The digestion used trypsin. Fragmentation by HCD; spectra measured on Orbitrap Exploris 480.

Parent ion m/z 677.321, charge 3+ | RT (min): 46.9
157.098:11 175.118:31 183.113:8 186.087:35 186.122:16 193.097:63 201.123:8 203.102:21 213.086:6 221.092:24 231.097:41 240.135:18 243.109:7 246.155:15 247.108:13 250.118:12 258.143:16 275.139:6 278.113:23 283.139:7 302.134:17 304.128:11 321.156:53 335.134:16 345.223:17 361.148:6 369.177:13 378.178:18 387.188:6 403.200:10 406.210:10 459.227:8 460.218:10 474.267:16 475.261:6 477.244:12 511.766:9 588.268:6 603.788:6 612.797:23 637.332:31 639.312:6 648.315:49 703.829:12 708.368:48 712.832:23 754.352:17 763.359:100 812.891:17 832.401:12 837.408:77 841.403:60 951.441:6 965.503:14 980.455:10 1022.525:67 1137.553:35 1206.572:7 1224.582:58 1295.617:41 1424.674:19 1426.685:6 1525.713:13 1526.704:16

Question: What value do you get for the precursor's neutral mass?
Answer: Result 2028.941 Da; calc: (m/z − 1.00728) × 3.

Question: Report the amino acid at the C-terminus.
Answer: Arginine, R.

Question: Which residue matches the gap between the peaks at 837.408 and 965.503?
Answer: Subtraction gives 128.095, which matches the residue mass of lysine (K) (128.095).

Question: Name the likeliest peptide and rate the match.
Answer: AGGYGVTEASDGKEAYEVAR (99%)

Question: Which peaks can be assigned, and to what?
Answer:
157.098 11 GV internal
175.118 31 y1
183.113 8 VT-H2O internal
186.087 35 b3
186.122 16 GK internal
193.097 63 GY-CO internal
201.123 8 VT internal
203.102 21 TE-CO internal
213.086 6 TE-H2O internal
221.092 24 GY internal
231.097 41 TE internal
240.135 18 KE-H2O internal
243.109 7 ?
246.155 15 y2
247.108 13 ?
250.118 12 ?
258.143 16 KE internal
275.139 6 ?
278.113 23 GGY internal
283.139 7 ?
302.134 17 TEA internal
304.128 11 ?
321.156 53 ?
335.134 16 GGYG internal
345.223 17 y3
361.148 6 ?
369.177 13 ?
378.178 18 ?
387.188 6 GVTE internal
403.200 10 ?
406.210 10 ?
459.227 8 ?
460.218 10 ?
474.267 16 y4
475.261 6 ?
477.244 12 ?
511.766 9 y9^2+
588.268 6 ?
603.788 6 y11-H2O^2+
612.797 23 y11^2+
637.332 31 y5
639.312 6 y12-H2O^2+
648.315 49 y12^2+
703.829 12 y13-H2O^2+
708.368 48 y6
712.832 23 y13^2+
754.352 17 y14-H2O^2+
763.359 100 y14^2+
812.891 17 y15^2+
832.401 12 y16-H2O^2+
837.408 77 y7
841.403 60 y16^2+
951.441 6 y18^2+
965.503 14 y8
980.455 10 ?
1022.525 67 y9
1137.553 35 y10
1206.572 7 y11-H2O
1224.582 58 y11
1295.617 41 y12
1424.674 19 y13
1426.685 6 ?
1525.713 13 y14
1526.704 16 y14 iso1

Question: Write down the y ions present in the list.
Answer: y1, y2, y3, y4, y5, y6, y7, y8, y9, y10, y11, y12, y13, y14, y15, y16 and y18.

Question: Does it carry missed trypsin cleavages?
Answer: 1 found, after K13.